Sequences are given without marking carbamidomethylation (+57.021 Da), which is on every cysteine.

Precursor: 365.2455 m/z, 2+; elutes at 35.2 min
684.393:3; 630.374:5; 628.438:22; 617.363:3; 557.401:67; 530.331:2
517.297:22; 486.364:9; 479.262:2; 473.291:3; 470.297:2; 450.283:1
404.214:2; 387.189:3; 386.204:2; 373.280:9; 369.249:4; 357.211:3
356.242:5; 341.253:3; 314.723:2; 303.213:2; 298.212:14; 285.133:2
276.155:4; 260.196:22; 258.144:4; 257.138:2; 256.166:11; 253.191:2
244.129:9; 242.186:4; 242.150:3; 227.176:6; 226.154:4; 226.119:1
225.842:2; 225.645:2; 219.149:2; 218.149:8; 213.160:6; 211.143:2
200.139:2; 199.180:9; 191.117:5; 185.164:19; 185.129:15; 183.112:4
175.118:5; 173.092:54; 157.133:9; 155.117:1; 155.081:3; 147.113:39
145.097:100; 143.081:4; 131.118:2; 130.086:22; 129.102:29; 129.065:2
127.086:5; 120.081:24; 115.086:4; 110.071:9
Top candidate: TAALILK [firm]
Modified residues: none
Molecular formula: C34H64N8O9
Calculated mass: 728.4796 Da
Precursor error: -4.4 ppm
Intensity explained: 73%
Bond coverage: 6 of 6
Protein match: AT-rich interactive domain-containing protein 2 (ARID2, Q68CP9)
Taxon: Homo sapiens
Termini: one end was not made by the enzyme
What each peak is:
684.393:3 ?; 630.374:5 ?; 628.438:22 y(6); 617.363:3 ?; 557.401:67 y(5); 530.331:2 ?
517.297:22 ?; 486.364:9 y(4); 479.262:2 ?; 473.291:3 ?; 470.297:2 b(5); 450.283:1 ?
404.214:2 ?; 387.189:3 ?; 386.204:2 ?; 373.280:9 y(3); 369.249:4 int AALI; 357.211:3 b(4)
356.242:5 prec-H2O++; 341.253:3 ?; 314.723:2 y(6)++; 303.213:2 ?; 298.212:14 int ALI; 285.133:2 ?
276.155:4 ?; 260.196:22 y(2); 258.144:4 ?; 257.138:2 ?; 256.166:11 int AAL; 253.191:2 ?
244.129:9 b(3); 242.186:4 y(2)-H2O; 242.150:3 ?; 227.176:6 int LI; 226.154:4 ?; 226.119:1 b(3)-H2O
225.842:2 ?; 225.645:2 ?; 219.149:2 ?; 218.149:8 ?; 213.160:6 ?; 211.143:2 ?
200.139:2 ?; 199.180:9 int LI-CO; 191.117:5 ?; 185.164:19 ?; 185.129:15 int AL; 183.112:4 ?
175.118:5 ?; 173.092:54 b(2); 157.133:9 int AL-CO; 155.117:1 ?; 155.081:3 b(2)-H2O; 147.113:39 y(1)
145.097:100 a(2); 143.081:4 int AA; 131.118:2 ?; 130.086:22 y(1)-NH3; 129.102:29 y(1)-H2O; 129.065:2 ?
127.086:5 ?; 120.081:24 ?; 115.086:4 int AA-CO; 110.071:9 ?

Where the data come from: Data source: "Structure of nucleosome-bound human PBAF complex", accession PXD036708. Organism(s): Homo sapiens. Sample details: strain: Expi293F; material: purified recombinant PBAF complex bound to acetylated nucleosome; treatment: DSS cross-linking with ADP-BeF3. Digestion was done with trypsin. Instrument: Q Exactive (fragmentation by HCD).